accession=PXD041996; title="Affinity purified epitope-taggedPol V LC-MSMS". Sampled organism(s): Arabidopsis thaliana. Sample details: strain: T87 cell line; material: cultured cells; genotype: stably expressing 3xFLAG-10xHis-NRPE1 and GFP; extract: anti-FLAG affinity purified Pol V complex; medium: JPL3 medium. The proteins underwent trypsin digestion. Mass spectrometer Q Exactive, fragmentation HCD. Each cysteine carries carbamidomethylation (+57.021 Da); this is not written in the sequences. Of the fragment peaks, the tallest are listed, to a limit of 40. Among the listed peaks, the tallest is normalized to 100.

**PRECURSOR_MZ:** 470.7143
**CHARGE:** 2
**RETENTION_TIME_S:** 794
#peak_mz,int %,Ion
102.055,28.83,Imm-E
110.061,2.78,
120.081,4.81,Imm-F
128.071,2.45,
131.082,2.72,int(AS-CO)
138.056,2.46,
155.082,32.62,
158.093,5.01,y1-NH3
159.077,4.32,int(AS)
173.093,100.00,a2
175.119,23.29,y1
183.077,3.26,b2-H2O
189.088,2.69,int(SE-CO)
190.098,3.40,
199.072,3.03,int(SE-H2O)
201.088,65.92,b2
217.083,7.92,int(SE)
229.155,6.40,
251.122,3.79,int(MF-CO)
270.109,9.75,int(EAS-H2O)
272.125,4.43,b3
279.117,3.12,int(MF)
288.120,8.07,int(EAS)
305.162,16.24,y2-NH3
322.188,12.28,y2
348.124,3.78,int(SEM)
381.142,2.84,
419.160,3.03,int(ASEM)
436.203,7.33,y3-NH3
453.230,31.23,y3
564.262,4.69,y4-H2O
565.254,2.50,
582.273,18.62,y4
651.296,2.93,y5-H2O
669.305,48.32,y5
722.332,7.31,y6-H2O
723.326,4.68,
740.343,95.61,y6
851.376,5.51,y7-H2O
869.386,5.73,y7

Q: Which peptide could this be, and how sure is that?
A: AEASEMFR
Conf.: 99%
Close rivals: none in contention

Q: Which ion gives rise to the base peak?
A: The peak at m/z 173.093 is a2: the first 2 residues (AE), charge 1+, minus CO.

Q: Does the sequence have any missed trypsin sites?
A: None present.

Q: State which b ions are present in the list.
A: b2 and b3.